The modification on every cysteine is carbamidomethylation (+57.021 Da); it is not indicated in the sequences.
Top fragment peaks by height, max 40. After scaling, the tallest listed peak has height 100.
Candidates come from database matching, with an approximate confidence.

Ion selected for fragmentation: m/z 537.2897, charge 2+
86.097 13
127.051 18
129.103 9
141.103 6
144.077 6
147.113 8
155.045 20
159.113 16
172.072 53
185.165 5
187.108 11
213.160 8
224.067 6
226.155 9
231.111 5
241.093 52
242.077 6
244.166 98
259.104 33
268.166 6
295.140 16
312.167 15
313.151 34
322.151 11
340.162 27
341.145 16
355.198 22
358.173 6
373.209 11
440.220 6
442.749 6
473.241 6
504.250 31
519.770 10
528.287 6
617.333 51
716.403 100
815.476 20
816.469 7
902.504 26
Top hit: GNSVVIMEPK
Confidence: 99%
Modifications: none
Error: +5.7 ppm
Matched intensity: 83%
Cleavages seen: 8 of 9
From protein: Probable small nuclear ribonucleoprotein G (snr-7, Q9N4G9)
Protein positions: 64-73
Residues the ladder does not order: G1-N2
Fragment ions:
* 716.40 = y6
* 244.17 = y2
* 172.07 = b2
* 241.09 = b3-H2O
* 617.33 = y5
* 259.10 = b3
* 504.25 = y4
* 340.16 = b4-H2O
* 902.50 = y8
* 355.20 = y3-H2O
* 155.05 = b2-NH3
* 815.48 = y7
* 159.11 = internal-SV-CO
* 341.15 = b4-NH3
* 86.10 = L/I immonium
* 187.11 = internal-SV
* 373.21 = y3
* 226.16 = y2-H2O
* 129.10 = y1-H2O
* 147.11 = y1
* 213.16 = internal-VI
* 528.29 = parent-H2O 2+
* 358.17 = b4
* 442.75 = y8-H2O 2+
* 242.08 = b3-NH3
* 473.24 = internal-VIME
* 144.08 = a2
* 185.17 = internal-VI-CO
* 231.11 = a3

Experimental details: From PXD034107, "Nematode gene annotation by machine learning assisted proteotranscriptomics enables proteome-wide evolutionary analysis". The sample is from Caenorhabditis elegans. Conditions of this sample: fraction: gel slice 7. Digestion of the proteins employed trypsin. Run on Q Exactive, fragmented with HCD.